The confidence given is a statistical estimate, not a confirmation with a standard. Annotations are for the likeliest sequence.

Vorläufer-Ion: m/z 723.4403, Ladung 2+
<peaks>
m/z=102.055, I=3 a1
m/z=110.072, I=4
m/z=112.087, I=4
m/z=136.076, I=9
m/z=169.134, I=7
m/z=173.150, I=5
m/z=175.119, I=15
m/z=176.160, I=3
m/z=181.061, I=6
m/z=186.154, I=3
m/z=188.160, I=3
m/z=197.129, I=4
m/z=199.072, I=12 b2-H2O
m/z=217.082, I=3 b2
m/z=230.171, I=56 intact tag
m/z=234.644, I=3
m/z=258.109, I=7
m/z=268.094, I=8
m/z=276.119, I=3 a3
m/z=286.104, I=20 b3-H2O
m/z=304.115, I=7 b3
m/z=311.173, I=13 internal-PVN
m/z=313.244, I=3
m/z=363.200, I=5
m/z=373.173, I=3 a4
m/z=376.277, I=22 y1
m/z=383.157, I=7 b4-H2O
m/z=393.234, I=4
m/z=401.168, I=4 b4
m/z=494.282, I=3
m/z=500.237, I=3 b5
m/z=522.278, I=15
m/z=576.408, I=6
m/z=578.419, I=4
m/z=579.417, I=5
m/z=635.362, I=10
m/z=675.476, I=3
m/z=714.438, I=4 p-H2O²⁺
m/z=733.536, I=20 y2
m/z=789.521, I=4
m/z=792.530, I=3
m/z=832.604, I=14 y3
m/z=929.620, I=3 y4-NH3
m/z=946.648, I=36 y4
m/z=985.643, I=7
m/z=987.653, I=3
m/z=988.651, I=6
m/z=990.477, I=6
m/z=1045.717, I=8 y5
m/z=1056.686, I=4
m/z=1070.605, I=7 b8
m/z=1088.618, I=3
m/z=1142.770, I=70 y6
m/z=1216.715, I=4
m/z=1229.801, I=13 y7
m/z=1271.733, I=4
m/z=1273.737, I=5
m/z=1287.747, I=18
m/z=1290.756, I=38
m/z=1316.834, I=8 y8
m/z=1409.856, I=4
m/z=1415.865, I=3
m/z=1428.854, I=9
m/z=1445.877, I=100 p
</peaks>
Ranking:
#1 (ac)-SSSPVNVK(tmt)K(tmt) 99%
PTMs: acetylation on the N-terminus, a TMT 6/10/11-plex tag on K8 and a TMT 6/10/11-plex tag on K9 | Bond coverage: 8 of 8 | Taxon: Homo sapiens | Neutral mass: 1444.866 Da | Order taken from the database: none

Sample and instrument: The analysed material came from Homo sapiens. Sample conditions: strain: iPSC line with NKX2-1 GFP and SFTPC tdTomato reporters; material: iPSC-derived alveolar epithelial type 2 cells; genotype: doxycycline-inducible KRAS G12D in AAVS1; extract: whole proteome; tmt mix: doxycycline vs vehicle. Proteolysis: trypsin. MS instrument: Q Exactive HF-X. The peak lists were processed by MaxQuant, which moves fragments of known charge to their 1+ m/z.